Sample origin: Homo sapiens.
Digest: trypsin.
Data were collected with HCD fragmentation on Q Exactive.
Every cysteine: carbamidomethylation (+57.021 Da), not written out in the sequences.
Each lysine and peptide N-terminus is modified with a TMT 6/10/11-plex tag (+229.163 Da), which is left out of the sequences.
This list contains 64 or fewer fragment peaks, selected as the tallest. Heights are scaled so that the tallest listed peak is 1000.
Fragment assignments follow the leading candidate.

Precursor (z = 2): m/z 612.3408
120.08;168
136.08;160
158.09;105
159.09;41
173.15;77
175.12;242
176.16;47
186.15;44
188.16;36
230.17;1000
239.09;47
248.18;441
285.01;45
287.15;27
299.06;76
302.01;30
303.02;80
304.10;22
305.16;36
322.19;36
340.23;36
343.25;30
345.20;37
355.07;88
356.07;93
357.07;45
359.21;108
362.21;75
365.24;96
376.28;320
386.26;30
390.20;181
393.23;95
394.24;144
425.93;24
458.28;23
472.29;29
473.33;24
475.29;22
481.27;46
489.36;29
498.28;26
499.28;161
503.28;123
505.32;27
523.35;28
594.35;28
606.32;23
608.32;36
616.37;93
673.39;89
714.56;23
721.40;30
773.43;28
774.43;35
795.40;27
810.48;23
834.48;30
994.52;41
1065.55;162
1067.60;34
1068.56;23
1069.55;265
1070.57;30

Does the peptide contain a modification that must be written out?
The answer is no.

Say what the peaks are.
175.12	y1 +R
322.19	y2 +F
608.32	y5 +GTQ
721.40	y6 +I
834.48	y7 +I
390.20	b1 +C
503.28	b2 +I
616.37	b3 +I
673.39	b4 +G
774.43	b5 +T
158.09	y1-NH3
305.16	y2-NH3
362.21	a1
475.29	a2
120.08	Imm-F
230.17	intact tag

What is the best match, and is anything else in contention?
#1 CIIGTQFR (99%)